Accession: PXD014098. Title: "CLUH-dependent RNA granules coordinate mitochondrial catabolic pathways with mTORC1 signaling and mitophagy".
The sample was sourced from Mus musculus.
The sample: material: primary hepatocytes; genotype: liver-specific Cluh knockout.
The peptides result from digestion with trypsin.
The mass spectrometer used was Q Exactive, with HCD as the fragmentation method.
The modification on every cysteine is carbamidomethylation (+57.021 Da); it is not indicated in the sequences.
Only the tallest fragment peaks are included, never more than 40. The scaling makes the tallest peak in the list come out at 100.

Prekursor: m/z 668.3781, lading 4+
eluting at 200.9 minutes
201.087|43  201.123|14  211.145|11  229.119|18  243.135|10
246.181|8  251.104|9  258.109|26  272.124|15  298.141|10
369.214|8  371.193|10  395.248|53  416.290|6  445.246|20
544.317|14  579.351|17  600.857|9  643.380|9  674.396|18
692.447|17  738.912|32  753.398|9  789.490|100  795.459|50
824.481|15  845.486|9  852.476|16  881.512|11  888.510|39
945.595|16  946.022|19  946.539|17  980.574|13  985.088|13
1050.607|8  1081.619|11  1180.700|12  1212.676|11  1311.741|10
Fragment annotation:
246.181,y2 +VK
416.290,y4 +AV
579.351,y5 +Y
692.447,y6 +L
789.490,y7 +P
395.248,y7 2+
945.595,y9 +GV
985.088,y18 2+
1050.607,y19 2+ +M
201.087,b2 +AE
272.124,b3 +A
258.109,int. AAD
371.193,int. AADL
445.246,int. LMSL
544.317,int. PLYAV
643.380,int. PLYAVV
Suggested sequence: AEAADLMSLKPKLDELGVPLYAVVK [90%]
Chemical formula: C122H204N28O36S
Precursor error: +4.5 ppm
Explained intensity: 50%
Cleavages seen: 10 of 24
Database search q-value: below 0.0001
Protein: Peroxiredoxin-like 2A (Prxl2a, Q9CYH2)
Protein's organism: Mus musculus
Order not fixed by the main ion series: A1-E2, A4-L6, S8-L16, G17-V18, A22-V23, V24-K25